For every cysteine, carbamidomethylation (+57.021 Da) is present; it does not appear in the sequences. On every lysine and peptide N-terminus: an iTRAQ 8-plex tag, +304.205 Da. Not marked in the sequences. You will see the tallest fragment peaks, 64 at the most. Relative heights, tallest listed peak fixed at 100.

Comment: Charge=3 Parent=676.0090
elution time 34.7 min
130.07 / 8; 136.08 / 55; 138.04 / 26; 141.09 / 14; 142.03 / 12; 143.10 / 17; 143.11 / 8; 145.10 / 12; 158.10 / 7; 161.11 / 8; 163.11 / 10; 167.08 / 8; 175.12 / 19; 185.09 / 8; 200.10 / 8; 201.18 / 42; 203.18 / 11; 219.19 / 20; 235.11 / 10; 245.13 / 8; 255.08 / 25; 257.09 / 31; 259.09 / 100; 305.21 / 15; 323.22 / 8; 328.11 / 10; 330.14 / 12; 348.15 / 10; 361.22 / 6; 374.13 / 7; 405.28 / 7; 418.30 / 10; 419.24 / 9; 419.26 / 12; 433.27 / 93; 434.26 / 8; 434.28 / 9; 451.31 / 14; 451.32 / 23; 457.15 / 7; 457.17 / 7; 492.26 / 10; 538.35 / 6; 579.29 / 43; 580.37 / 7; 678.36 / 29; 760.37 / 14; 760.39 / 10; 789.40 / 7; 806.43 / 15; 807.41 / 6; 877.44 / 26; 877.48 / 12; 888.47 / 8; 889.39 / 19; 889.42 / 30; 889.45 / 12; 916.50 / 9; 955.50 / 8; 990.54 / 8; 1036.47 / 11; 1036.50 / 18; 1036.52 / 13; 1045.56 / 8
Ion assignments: 175.12 -> y1 | 361.22 -> y3 | 492.26 -> y4 | 579.29 -> y5 | 678.36 -> y6 | 806.43 -> y7 | 877.44 -> y8 | 990.54 -> y9 | 433.27 -> b1 | 760.37 -> b4 | 889.42 -> b5 | 1036.50 -> b6 | 245.13 -> y2-NH3 | 789.40 -> y7-NH3 | 405.28 -> a1 | 328.11 -> PDD internal | 457.15 -> PDDE internal | 305.21 -> cleaved tag
What it could be: {"QPDDEFLAQVSMVSR": 0.99}
Formula: C80[13C]7H140N23[15N]O29S; Mass error: -4.5 ppm; Matched intensity: 34%; Cleavages seen: 11 of 14; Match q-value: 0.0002; Neutral mass: 2025.005 Da; Order not shown by the fragments: P2-D4, V13-S14

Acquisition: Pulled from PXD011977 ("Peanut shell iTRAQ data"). The sample under study is from Arachis hypogaea. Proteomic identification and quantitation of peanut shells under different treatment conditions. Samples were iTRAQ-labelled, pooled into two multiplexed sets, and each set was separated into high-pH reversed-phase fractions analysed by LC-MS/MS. Experimental condition: run type: fraction series; material: shell; extract: high-pH reversed-phase peptide fraction; itraq channels: mixed treatment conditions. Digestion of the proteins employed trypsin. For these measurements the instrument was TripleTOF 5600.